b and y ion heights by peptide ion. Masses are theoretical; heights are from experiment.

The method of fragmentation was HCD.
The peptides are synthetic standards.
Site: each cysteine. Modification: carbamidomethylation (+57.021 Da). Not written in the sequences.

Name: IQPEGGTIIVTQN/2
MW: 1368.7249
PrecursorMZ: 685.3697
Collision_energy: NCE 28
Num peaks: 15
133.06 636 y1
242.15 942 b2
261.12 687 y2
362.17 999 y3
461.24 377 y4
468.25 60 b4
574.32 246 y5
582.29 46 b6
683.34 207 b7
796.42 619 b8
845.47 65 y8
909.50 545 b9
1008.57 371 b10
1109.62 84 b11
1128.59 331 y11

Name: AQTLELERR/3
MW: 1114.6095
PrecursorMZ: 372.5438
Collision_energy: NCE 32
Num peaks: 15
166.11 228 y2++
175.12 455 y1
200.10 182 b2
230.63 19 y3++
287.18 319 y4++
301.15 12 b3
331.22 170 y2
351.70 255 y5++
408.24 401 y6++
458.76 999 y7++
460.26 37 y3
522.79 86 y8++
573.35 60 y4
702.39 84 y5
815.47 13 y6

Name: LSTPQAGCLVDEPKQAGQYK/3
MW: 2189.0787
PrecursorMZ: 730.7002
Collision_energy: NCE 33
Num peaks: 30
147.11 369 y1
201.12 285 b2
310.18 403 y2
411.73 46 y7++
438.23 68 y3
460.25 566 y8++
495.26 300 y4
524.77 88 y9++
566.29 373 y5
582.29 180 y10++
631.82 146 y11++
688.36 140 y12++
694.35 345 y6
768.38 160 y13++
796.89 572 y14++
822.45 139 y7
832.41 999 y15++
896.44 262 y16++
919.50 862 y8
928.46 83 b9
944.96 760 y17++
995.49 84 y18++
1039.00 39 y19++
1048.54 254 y9
1163.57 504 y10
1262.64 302 y11
1375.72 115 y12
1535.75 42 y13
1592.77 96 y14
1663.81 57 y15

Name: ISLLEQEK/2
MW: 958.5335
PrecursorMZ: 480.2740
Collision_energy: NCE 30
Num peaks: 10
147.11 167 y1
201.12 484 b2
276.16 50 y2
314.21 76 b3
380.22 77 y6++
404.21 93 y3
533.26 327 y4
646.34 533 y5
759.42 666 y6
846.46 999 y7

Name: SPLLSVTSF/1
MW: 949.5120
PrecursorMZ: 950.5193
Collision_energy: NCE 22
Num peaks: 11
253.12 27 y2
298.18 246 b3
354.17 51 y3
411.26 613 b4
498.29 540 b5
540.27 181 y5
597.36 732 b6
653.35 205 y6
698.41 999 b7
766.43 36 y7
785.44 495 b8

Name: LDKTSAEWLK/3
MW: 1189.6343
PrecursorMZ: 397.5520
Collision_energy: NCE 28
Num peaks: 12
147.11 539 y1
229.12 98 b2
260.20 251 y2
446.28 423 y3
481.77 517 y8++
575.32 329 y4
616.33 91 b6
646.36 224 y5
733.39 386 y6
745.37 83 b7
834.44 999 y7
931.45 171 b8

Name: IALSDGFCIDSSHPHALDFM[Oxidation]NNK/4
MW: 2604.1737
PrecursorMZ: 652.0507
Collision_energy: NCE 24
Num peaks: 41
131.08 5 y2++
147.11 15 y1
185.13 999 b2
261.16 22 y2
298.21 129 b3
369.17 11 y9+++
375.20 17 y3
385.24 41 b4
447.21 9 y11+++
500.27 29 b5
505.23 25 y13+++
543.58 30 y14+++
557.29 79 b6
570.26 15 b16+++
581.27 65 y15+++
601.78 155 y10++
634.61 157 y16+++
669.30 49 y5
670.31 63 y11++
683.64 60 y17+++
702.64 158 y18+++
704.36 62 b7
713.83 58 y12++
740.99 227 y19+++
757.35 175 y13++
770.00 641 y20+++
784.33 58 y6
807.69 925 y21+++
814.86 605 y14++
819.37 27 b15++
820.36 18 b22+++
831.37 345 y22+++
864.39 65 b8
871.40 366 y15++
897.41 30 y7
951.42 298 y16++
1024.95 41 y17++
1053.46 73 y18++
1110.98 72 y19++
1154.49 85 y20++
1202.56 33 y10